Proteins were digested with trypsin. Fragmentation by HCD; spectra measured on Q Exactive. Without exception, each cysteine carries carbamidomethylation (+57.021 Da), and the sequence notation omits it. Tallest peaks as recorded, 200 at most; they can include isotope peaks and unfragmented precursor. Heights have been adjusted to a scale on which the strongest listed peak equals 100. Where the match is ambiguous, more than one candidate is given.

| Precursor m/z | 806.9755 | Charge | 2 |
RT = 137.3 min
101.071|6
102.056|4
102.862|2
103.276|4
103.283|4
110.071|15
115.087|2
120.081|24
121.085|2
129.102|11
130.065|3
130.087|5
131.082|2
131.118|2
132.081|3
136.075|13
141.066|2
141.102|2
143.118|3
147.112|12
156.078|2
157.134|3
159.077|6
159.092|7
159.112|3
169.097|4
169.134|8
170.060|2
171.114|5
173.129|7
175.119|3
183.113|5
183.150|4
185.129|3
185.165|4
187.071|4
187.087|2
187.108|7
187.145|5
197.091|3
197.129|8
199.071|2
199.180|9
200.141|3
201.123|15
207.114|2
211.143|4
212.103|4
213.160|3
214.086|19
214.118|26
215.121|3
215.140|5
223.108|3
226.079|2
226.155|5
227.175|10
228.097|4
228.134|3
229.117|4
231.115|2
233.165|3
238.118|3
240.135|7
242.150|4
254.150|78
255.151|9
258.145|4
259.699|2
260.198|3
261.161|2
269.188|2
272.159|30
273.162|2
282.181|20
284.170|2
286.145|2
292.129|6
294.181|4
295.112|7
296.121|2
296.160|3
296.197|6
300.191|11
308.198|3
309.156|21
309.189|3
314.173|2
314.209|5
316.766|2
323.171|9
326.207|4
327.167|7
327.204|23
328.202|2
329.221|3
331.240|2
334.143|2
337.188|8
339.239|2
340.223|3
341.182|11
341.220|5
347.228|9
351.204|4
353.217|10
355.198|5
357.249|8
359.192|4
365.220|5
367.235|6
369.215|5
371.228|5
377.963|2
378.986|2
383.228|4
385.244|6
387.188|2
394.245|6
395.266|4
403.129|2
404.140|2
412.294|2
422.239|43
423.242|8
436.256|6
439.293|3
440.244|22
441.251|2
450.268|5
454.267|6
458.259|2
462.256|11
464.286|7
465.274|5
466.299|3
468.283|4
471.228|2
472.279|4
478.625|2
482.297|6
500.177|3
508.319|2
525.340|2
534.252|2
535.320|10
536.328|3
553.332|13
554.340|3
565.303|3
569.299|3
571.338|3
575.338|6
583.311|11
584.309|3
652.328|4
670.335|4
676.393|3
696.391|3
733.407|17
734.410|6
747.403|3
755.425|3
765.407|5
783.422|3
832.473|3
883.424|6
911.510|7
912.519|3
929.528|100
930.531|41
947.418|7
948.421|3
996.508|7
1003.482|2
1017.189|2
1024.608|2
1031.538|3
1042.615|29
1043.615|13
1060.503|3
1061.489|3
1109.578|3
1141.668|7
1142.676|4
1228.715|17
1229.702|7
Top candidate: ASIISVLPVGTIDSLK
Probability correct: 99%
Mods: none
Calculated mass: 1611.9447 Da
Error: -5.1 ppm
Explained intensity: 44%
Backbone bonds with an ion: 14 of 15
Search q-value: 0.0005
Precursor neutral mass: 1611.936 Da
Stretches of unproven order: A1-S2
Fragment matches: 147.112 y1; 260.198 y2; 347.228 y3; 462.256 y4; 575.338 y5; 676.393 y6; 733.407 y7; 832.473 y8; 929.528 y9; 465.274 y9^2+; 1042.615 y10; 1141.668 y11; 1228.715 y12; 159.077 b2; 272.159 b3; 385.244 b4; 472.279 b5; 571.338 b6; 129.102 y1-H2O; 130.087 y1-NH3; 329.221 y3-H2O; 911.510 y9-H2O; 1024.608 y10-H2O; 141.066 b2-H2O; 254.150 b3-H2O; 367.235 b4-H2O; 454.267 b5-H2O; 553.332 b6-H2O; 131.082 a2; 357.249 a4; 240.135 internal-VGT-H2O; 258.145 internal-VGT; 282.181 internal-ISV-H2O; 296.197 internal-SII-H2O; 300.191 internal-ISV; 314.209 internal-SII; 355.198 internal-PVGT; 371.228 internal-VGTI; 387.188 internal-GTID; 468.283 internal-PVGTI; 583.311 internal-PVGTID; 255.151 b3-H2O isotope; 273.162 b3 isotope; 554.340 b6-H2O isotope; 584.309 internal-PVGTID isotope; 734.410 y7 isotope; 912.519 y9-H2O isotope; 930.531 y9 isotope; 1043.615 y10 isotope; 1142.676 y11 isotope